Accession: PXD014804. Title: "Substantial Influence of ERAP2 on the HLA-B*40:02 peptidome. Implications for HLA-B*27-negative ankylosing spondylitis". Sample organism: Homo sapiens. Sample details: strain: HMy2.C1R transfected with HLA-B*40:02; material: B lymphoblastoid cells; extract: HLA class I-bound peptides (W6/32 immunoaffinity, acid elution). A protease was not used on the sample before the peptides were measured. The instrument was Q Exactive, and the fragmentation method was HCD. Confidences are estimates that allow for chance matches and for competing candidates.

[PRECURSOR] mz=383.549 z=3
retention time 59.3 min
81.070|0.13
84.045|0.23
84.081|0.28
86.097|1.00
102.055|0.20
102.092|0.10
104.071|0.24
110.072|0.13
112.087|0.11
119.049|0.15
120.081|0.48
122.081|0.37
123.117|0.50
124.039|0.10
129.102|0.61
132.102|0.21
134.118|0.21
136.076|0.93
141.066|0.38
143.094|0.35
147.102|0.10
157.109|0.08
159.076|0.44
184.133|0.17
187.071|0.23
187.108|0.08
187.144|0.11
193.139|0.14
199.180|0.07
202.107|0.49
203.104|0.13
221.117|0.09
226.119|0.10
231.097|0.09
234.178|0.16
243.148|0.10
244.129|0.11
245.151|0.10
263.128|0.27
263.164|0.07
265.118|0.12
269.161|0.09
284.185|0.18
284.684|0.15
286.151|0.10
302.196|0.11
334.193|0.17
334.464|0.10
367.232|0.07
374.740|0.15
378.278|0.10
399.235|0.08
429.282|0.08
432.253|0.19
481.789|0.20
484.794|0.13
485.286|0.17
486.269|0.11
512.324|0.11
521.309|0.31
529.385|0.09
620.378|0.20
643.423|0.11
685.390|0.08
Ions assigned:
132.102: y1
521.309: y5
620.378: y6
374.740: y7(2+)
432.253: y8(2+)
481.789: y9(2+)
187.071: b2
159.076: a2
84.045: imm E-18
84.081: imm K-17
86.097: imm L/I
102.055: imm E
120.081: imm F
What it could be:
1. GEVDKVGKFGL: 0.99
Modifications: none
Monoisotopic mass: 1147.6237 Da
Bonds covered: 6 of 10
From protein: Sacsin (SACS, Q9NZJ4)
Position in protein: 1548-1558
Residues the ladder does not order: G1-E2, G7-G10